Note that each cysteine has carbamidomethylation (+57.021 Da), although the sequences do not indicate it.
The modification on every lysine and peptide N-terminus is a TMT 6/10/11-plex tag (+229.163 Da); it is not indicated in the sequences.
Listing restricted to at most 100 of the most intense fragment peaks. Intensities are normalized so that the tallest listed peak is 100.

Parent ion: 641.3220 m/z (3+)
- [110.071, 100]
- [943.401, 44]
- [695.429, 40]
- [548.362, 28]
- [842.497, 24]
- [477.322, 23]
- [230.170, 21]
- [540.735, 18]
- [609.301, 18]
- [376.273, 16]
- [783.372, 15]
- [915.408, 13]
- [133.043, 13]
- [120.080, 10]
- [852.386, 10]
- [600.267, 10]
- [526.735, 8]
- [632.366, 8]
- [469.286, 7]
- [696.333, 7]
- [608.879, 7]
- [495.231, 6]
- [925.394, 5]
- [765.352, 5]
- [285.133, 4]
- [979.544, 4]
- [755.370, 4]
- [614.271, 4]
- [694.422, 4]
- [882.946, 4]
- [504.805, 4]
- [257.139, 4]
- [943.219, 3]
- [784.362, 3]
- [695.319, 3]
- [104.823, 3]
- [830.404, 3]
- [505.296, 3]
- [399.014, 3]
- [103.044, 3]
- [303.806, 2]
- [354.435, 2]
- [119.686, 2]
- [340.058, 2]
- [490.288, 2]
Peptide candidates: {"TYDSSCHFFATK": "confident"}
Modifications: only the fixed ones; Molecular formula: C81[13C]8H130N18[15N]2O25S; Theoretical neutral mass: 1920.9446 Da; Error: -0.2 ppm; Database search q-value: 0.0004; Order taken from the database: T1-D3
Identified fragments:
376.273	y1
477.322	y2
548.362	y3
695.429	y4
842.497	y5
979.544	y6
490.288	y6(2+)
609.301	b3
696.333	b4
783.372	b5
943.401	b6
540.735	b7(2+)
614.271	b8(2+)
765.352	b5-H2O
925.394	b6-H2O
915.408	a6
257.139	internal-HF-CO
285.133	internal-HF
110.071	immonium H
120.080	immonium F
133.043	immonium C(cam)
230.170	tag ion

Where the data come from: Species: Gallus gallus. Sample conditions: strain: specific-pathogen-free chicken; material: bursa of Fabricius; fraction: 5. Enzyme used for proteolysis: trypsin. The instrument was Q Exactive Plus, and the fragmentation method was HCD.